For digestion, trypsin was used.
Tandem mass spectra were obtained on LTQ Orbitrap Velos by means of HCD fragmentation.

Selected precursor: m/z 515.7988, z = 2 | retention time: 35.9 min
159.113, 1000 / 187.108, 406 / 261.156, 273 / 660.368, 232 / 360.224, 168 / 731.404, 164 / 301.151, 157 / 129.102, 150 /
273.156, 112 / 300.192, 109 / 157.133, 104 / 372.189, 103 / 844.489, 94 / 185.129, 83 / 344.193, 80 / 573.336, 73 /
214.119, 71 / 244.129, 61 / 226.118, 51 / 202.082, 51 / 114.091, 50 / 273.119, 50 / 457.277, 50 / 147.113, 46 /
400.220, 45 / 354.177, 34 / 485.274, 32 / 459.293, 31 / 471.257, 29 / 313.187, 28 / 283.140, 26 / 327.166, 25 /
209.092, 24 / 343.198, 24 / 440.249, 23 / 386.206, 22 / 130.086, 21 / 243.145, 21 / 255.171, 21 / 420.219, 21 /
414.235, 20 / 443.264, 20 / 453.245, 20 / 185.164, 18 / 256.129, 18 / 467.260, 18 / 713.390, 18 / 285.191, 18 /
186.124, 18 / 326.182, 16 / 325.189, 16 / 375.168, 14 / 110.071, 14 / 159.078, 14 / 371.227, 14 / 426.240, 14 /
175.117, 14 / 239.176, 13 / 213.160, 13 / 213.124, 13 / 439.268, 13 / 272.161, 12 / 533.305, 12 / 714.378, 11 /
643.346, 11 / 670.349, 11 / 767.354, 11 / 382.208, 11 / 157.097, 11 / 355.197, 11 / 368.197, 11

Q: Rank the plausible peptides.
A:
  SVLASGGVVNK, almost certain

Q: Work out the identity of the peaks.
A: y(1)-18 at 129.102, y(1)-17 at 130.086, y(1) at 147.113, internal GV at 157.097, internal LA-28 at 157.133, a(2) at 159.113, internal LA at 185.129, internal VL-28 at 185.164, internal VN-28 at 186.124, b(2) at 187.108, internal SGG at 202.082, internal VL at 213.160, internal VN at 214.119, y(2)-18 at 243.145, y(2)-17 at 244.129, y(2) at 261.156, internal LAS at 272.161, internal ASGG at 273.119, b(3) at 300.192, internal SGGV at 301.151, internal VVN at 313.187, y(3)-17 at 343.198, y(3) at 360.224, b(4) at 371.227, y(9)-17^2 at 414.235, b(5)-18 at 440.249, y(4) at 459.293, y(6) at 573.336, y(7)-17 at 643.346, y(7) at 660.368, y(8)-18 at 713.390, y(8)-17 at 714.378, y(8) at 731.404, y(9) at 844.489

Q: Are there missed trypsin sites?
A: None were missed.

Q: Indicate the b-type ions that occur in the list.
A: b2, b3 and b4.

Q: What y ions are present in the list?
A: y1, y2, y3, y4, y6, y7, y8 and y9.